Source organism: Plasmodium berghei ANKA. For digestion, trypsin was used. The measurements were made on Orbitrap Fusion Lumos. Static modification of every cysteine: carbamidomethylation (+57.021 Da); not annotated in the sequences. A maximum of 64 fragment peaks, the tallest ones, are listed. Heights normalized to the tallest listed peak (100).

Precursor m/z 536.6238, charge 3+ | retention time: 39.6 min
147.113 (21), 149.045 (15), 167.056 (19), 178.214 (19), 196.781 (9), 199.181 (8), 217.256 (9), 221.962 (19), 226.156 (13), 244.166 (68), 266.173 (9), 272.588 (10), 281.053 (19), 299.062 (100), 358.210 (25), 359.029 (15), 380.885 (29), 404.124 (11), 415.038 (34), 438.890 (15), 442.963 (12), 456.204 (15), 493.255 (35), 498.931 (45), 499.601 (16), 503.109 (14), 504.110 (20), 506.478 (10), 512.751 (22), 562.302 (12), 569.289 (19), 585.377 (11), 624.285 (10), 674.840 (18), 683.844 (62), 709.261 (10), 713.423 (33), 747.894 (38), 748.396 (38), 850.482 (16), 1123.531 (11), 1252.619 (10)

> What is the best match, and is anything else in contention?
1. IKENCLHEIINPK | very high, 99%

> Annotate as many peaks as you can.
y2 = 244.166 | y11^2+ = 683.844 | y12^3+ = 498.931 | y12^2+ isotope = 748.396 | y12^2+ = 747.894 | y6 = 713.423 | y3 = 358.210 | b8^2+ = 512.751 | y1 = 147.113 | b9^2+ = 569.289 | y11-H2O^2+ = 674.840 | y7 = 850.482 | y2-H2O = 226.156 | y9^2+ = 562.302 | internal ENC = 404.124